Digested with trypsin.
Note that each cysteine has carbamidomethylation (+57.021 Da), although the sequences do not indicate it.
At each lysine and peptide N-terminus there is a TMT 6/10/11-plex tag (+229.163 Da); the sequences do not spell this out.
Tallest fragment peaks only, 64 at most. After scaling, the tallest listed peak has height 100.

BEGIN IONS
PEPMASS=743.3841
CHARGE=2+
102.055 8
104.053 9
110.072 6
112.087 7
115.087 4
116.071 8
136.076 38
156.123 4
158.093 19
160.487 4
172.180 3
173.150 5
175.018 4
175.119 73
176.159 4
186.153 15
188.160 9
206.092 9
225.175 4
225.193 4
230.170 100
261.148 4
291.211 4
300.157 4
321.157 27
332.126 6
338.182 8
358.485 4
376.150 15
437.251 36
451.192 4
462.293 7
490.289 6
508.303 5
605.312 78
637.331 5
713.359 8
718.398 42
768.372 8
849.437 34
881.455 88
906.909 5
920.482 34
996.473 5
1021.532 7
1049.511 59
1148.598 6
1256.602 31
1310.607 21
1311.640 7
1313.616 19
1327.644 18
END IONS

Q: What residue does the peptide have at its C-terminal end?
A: That is arginine (R).

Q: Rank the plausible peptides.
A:
* PYDIMAEVYR 0.99

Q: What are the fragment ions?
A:
m/z 230.170: tag ion
m/z 881.455: y7
m/z 605.312: b3
m/z 175.119: y1
m/z 1049.511: b7
m/z 718.398: b4
m/z 136.076: immonium Y
m/z 437.251: y3
m/z 920.482: b6
m/z 849.437: b5
m/z 321.157: y2-NH3
m/z 158.093: y1-NH3
m/z 104.053: immonium M
m/z 102.055: immonium E
m/z 338.182: y2
m/z 768.372: y6
m/z 1311.640: b9
m/z 112.087: immonium R-NH3
m/z 462.293: a2
m/z 490.289: b2
m/z 332.126: int(MAE)
m/z 996.473: y8
m/z 637.331: y5
m/z 300.157: int(AEV)

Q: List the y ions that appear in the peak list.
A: y1, y2, y3, y5, y6, y7 and y8.

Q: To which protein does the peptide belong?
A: 5'-AMP-activated protein kinase catalytic subunit alpha-2 (PRKAA2, P54646), residues 412 to 421.

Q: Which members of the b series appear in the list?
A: b2, b3, b4, b5, b6, b7 and b9.